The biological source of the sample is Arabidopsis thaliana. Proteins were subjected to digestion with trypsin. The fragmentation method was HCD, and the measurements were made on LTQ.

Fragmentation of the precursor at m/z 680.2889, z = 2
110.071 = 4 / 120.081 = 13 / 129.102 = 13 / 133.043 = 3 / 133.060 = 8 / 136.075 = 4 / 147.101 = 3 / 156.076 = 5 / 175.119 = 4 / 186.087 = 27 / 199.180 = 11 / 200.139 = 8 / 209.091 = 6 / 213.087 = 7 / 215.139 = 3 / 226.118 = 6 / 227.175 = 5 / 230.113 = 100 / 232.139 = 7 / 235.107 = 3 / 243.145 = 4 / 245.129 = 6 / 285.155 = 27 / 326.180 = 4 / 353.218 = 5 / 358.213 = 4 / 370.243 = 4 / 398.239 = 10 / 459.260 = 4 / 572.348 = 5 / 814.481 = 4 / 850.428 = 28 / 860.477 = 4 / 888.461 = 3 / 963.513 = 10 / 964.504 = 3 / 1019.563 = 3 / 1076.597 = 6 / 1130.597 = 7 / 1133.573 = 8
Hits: no peptide assigned
Observed mass: 1358.563 Da